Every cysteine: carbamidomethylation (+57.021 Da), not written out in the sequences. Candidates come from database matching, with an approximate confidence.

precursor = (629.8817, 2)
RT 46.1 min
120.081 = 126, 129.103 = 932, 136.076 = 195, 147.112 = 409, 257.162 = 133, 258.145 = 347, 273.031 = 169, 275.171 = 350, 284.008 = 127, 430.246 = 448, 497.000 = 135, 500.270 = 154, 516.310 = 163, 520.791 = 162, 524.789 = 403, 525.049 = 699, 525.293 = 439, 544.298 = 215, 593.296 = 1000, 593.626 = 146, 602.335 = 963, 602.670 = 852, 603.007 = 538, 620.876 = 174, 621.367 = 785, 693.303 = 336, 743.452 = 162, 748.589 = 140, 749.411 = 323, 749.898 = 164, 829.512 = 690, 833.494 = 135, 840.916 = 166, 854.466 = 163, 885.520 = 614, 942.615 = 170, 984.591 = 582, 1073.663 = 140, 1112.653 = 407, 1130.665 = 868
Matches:
- KGMISIIAAVQK [confident]
Modifications: none
Elemental formula: C56H103N15O15S
Theoretical neutral mass: 1257.7479 Da
Error: +0.8 ppm
Protein: Receptor-type tyrosine-protein phosphatase alpha (PTPRA, P18433)
Species: Homo sapiens
Measured neutral mass: 1257.749 Da
Fragment ions:
| m/z | ion |
|---|---|
| 129.103 | y1-18 |
| 147.112 | y1 |
| 257.162 | y2-18 |
| 258.145 | y2-17 |
| 275.171 | y2 |
| 430.246 | b4 |
| 516.310 | y5 |
| 620.876 | prec-18(2+) |
| 621.367 | prec-17(2+) |
| 743.452 | b7 |
| 829.512 | y8 |
| 885.520 | b9 |
| 942.615 | y9 |
| 984.591 | b10 |
| 1112.653 | b11 |
| 1130.665 | y11 |

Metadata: Origin (species): Homo sapiens. Fragmentation = HCD.